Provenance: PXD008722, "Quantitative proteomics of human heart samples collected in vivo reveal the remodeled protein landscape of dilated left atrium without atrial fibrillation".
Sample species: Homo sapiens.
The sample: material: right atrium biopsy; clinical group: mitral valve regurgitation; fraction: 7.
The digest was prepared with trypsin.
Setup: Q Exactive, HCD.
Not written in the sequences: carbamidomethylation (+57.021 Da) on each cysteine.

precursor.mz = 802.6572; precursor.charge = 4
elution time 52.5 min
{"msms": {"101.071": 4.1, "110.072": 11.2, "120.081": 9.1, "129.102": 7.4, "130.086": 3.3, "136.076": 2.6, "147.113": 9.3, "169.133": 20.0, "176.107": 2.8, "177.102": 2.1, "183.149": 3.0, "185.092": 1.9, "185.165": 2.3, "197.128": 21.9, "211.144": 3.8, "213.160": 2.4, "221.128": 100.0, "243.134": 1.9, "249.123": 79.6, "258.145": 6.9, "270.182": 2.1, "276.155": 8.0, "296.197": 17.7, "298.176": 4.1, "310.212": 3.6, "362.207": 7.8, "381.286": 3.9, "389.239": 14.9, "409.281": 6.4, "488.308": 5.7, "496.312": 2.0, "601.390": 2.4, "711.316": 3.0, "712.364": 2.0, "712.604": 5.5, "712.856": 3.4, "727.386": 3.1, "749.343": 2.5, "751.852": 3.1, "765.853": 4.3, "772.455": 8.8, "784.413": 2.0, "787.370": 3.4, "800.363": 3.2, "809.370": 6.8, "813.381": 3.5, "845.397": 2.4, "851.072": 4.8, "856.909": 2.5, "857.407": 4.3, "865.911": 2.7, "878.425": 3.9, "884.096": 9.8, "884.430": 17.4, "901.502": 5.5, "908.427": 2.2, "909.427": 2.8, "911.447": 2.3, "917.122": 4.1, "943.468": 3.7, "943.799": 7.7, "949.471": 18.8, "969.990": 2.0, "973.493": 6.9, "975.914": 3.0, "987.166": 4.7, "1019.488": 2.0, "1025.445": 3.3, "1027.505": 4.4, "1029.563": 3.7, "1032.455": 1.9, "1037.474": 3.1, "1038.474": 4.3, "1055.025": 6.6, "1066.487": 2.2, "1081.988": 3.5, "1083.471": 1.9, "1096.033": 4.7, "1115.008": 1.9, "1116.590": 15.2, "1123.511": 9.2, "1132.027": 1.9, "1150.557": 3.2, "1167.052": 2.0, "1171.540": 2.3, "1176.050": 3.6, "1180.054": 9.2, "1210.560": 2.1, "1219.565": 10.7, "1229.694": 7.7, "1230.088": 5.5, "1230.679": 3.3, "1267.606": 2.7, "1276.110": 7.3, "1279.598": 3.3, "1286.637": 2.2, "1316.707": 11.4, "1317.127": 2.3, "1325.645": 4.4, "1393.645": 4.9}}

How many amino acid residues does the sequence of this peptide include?
Peptide length = 28 residues.

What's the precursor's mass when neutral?
Subtract 1.00728 from the m/z and multiply the result by 4: 3206.600 Da.

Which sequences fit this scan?
TFLPVVLSCHDEIENHSLSQEGNLVLEK (99%)

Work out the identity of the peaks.
immonium Q (101.07) | immonium H (110.07) | immonium F (120.08) | y1-H2O (129.10) | y1-NH3 (130.09) | y1 (147.11) | internal-PV-CO (169.13) | internal-LP-CO (183.15) | internal-VL-CO (185.17) | internal-PV (197.13) | internal-LP (211.14) | internal-VL (213.16) | a2 (221.13) | internal-EI (243.13) | b2 (249.12) | y2-H2O (258.15) | y2 (276.16) | internal-PVV (296.20) | internal-LPV (310.21) | b3 (362.21) | y3 (389.24) | internal-LPVV (409.28) | y4 (488.31) | internal-PVVLS (496.31) | y5 (601.39) | y13++ (727.39) | y7 (772.46) | y14++ (784.41) | y21+++ (813.38) | y22+++ (851.07) | y23+++ (884.10) | y23+++ isotope (884.43) | y8 (901.50) | y24+++ (917.12) | y25+++ (949.47) | y17++ (969.99) | y26+++ (987.17) | y18++ (1027.51) | y9 (1029.56) | y19++ (1096.03) | y10 (1116.59) | y20-H2O++ (1167.05) | y20++ (1176.05) | y21-H2O++ (1210.56) | y21++ (1219.57) | y22-NH3++ (1267.61) | y22++ (1276.11) | y12 (1316.71) | y23-NH3++ (1317.13) | y23++ (1325.65)

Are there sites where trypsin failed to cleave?
It has none.

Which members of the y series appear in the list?
y1, y2, y3, y4, y5, y7, y8, y9, y10, y12, y13, y14, y17, y18, y19, y20, y21, y22, y23, y24, y25 and y26.

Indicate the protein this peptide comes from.
Cardiomyopathy-associated protein 5 (CMYA5, Q8N3K9), residues 2722 to 2749.

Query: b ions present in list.
b2 and b3.